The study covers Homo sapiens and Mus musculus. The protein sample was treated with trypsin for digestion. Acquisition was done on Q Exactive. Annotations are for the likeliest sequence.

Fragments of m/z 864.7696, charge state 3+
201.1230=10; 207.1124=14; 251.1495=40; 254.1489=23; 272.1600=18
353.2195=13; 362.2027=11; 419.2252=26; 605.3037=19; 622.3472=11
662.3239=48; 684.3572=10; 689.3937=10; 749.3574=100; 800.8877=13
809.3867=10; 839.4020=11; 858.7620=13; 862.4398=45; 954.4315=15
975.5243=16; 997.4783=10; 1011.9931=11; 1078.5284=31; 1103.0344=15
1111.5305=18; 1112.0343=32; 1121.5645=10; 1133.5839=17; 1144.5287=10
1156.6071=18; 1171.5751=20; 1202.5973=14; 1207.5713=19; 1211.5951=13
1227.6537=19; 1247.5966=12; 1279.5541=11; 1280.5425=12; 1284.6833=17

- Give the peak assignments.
  201.1230 is TV internal; 254.1489 is b3-H2O; 272.1600 is b3; 353.2195 is b4-H2O; 362.2027 is y3; 419.2252 is y4; 605.3037 is y5; 662.3239 is y6; 684.3572 is b15-H2O²⁺; 749.3574 is y7; 809.3867 is b17²⁺; 858.7620 is precursor-H2O³⁺; 862.4398 is y8; 954.4315 is y19-NH3²⁺; 975.5243 is y9; 1078.5284 is y10; 1103.0344 is y22-NH3²⁺; 1111.5305 is y22²⁺; 1112.0343 is y22²⁺ 13C; 1156.6071 is b12; 1202.5973 is y24-H2O²⁺; 1207.5713 is y11; 1211.5951 is y24²⁺; 1227.6537 is b13; 1284.6833 is b14

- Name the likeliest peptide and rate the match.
  VATVSLPRSCAAAGTECLISGWGNTK
Posterior probability: 99%

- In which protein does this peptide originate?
  Trypsin (P00761, Sus scrofa), residues 108 to 133.

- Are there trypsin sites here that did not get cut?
  Number missed: 1, directly after R8.

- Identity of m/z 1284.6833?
  The peak at m/z 1284.6833 comes from b14, that is, the first 14 residues (VATVSLPRSCAAAG), charge 1+.

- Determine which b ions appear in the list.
  b3, b12, b13, b14 and b17.